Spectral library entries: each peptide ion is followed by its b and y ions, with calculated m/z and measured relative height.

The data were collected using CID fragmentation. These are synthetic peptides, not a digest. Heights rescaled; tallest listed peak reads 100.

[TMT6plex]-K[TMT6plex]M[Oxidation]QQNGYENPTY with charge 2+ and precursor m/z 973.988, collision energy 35
784.401,100 "b9^2"
883.451,54 "b11^2"
727.379,40 "b8^2"
1567.794,18 "b9"
832.927,13 "b10^2"
1453.751,11 "b8"
843.352,10 "y7"
380.182,9 "y3"
662.858,9 "b7^2"
1104.624,7 "b5"
1324.708,7 "b7"
587.428,6 "b1"
957.395,6 "y8"
494.225,4 "y4"
581.326,4 "b6^2"
862.522,4 "b3"
786.330,3 "y6"
990.581,3 "b4"
1161.645,3 "b6"
734.464,2 "b2"
1085.453,1 "y9"
1360.547,1 "y11"

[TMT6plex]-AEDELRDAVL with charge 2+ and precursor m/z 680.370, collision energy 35
614.822,100 "b9^2"
545.277,95 "b3"
815.462,60 "y7"
529.769,59 "b7^2"
565.288,44 "b8^2"
686.420,42 "y6"
674.319,25 "b4"
530.269,18 "y9^2"
343.713,16 "y6^2"
787.404,16 "b5"
472.256,14 "b6^2"
430.250,11 "b2"
930.489,11 "y8"
573.336,9 "y5"
1129.569,8 "b8"
1059.532,7 "y9"
301.207,6 "b1"
231.170,4 "y2"
408.235,2 "y7^2"
417.234,1 "y4"
1228.637,1 "b9"

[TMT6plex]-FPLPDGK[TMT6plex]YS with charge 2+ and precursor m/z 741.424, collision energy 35
1105.609,100 "y8"
683.393,63 "y4"
377.239,57 "b1"
799.455,46 "b5"
684.428,39 "b4"
895.472,34 "y6"
688.903,25 "b8^2"
553.308,22 "y8^2"
587.375,19 "b3"
504.782,16 "y7^2"
448.240,14 "y6^2"
607.371,12 "b7^2"
626.371,6 "y3"
1008.556,5 "y7"
474.291,4 "b2"
798.419,4 "y5"

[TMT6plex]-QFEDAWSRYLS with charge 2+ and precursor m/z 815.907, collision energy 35
749.367,100 "b4"
882.447,65 "y7"
763.385,49 "b10^2"
625.330,24 "y5"
706.843,16 "b9^2"
820.404,12 "b5"
634.340,11 "b3"
1273.585,11 "y10"
997.474,10 "y8"
358.229,9 "b1"
1006.483,9 "b6"
505.297,4 "b2"
1126.516,4 "y9"
1093.515,3 "b7"
538.298,2 "y4"

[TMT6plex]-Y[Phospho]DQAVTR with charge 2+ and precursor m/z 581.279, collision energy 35
574.331,100 "y5"
588.227,88 "b2"
175.119,55 "y1"
787.323,55 "b4"
473.200,52 "b1"
886.391,45 "b5"
987.439,35 "b6"
375.235,32 "y3"
446.272,32 "y4"
276.167,30 "y2"
716.285,30 "b3"
689.358,21 "y6"
345.182,13 "y6^2"
287.669,11 "y5^2"

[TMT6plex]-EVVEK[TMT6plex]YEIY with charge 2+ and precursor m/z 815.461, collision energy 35
668.382,100 "b7^2"
724.924,56 "b8^2"
603.860,14 "b6^2"
522.329,9 "b5^2"
359.213,8 "b1"
686.392,7 "b4"
944.529,7 "y5"
458.281,6 "b2"
1172.640,6 "y7"
557.350,5 "b3"
1073.572,5 "y6"
1271.708,5 "y8"
1043.650,1 "b5"
1206.714,1 "b6"

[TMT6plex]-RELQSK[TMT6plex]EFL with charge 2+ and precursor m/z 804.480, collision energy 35
665.398,100 "b7^2"
738.932,43 "b8^2"
600.877,23 "b6^2"
1222.688,21 "y8"
756.457,20 "b4"
1093.646,19 "y7"
852.503,15 "y5"
386.271,14 "b1"
765.471,10 "y4"
515.314,8 "b2"
980.561,8 "y6"
628.398,6 "b3"
611.848,3 "y8^2"
843.489,3 "b5"

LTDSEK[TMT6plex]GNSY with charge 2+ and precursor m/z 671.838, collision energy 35
581.301,100 "b9^2"
903.498,57 "b6"
537.785,47 "b8^2"
797.435,35 "y5"
564.772,26 "y8^2"
615.296,16 "y9^2"
1074.563,16 "b8"
269.113,15 "y2"
546.241,15 "b5"
960.520,15 "b7"
1013.510,15 "y7"
1128.537,15 "y8"
507.259,12 "y7^2"
926.478,12 "y6"
330.166,6 "b3"
440.178,6 "y4"
452.253,6 "b6^2"
417.198,4 "b4"
215.139,3 "b2"
383.156,3 "y3"
399.221,3 "y5^2"
463.743,3 "y6^2"
480.764,3 "b7^2"

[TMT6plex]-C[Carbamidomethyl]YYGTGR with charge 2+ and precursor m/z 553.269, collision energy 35
716.336,100 "y6"
390.210,58 "y4"
874.397,43 "b5"
773.349,39 "b4"
931.418,38 "b6"
175.119,10 "y1"
232.140,3 "y2"
333.188,3 "y3"
358.672,3 "y6^2"

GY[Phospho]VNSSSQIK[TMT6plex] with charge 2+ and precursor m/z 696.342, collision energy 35
376.276,100 "y1"
688.234,85 "b6"
489.360,36 "y2"
1016.408,34 "b9"
704.450,31 "y4"
878.514,30 "y6"
791.482,24 "y5"
992.557,23 "y7"
400.127,19 "b3"
617.418,19 "y3"
514.170,17 "b4"
601.202,17 "b5"
301.058,16 "b2"
903.324,12 "b8"
546.317,7 "y8^2"
775.266,5 "b7"
1091.626,3 "y8"
439.761,2 "y6^2"
496.782,1 "y7^2"

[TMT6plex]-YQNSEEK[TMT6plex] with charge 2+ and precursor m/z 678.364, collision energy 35
505.318,100 "y2"
835.436,100 "y5"
393.234,88 "b1"
634.361,86 "y3"
376.276,81 "y1"
851.410,81 "b5"
980.452,71 "b6"
963.494,69 "y6"
521.292,64 "b2"
721.393,57 "y4"
635.335,50 "b3"
722.367,24 "b4"
482.251,2 "y6^2"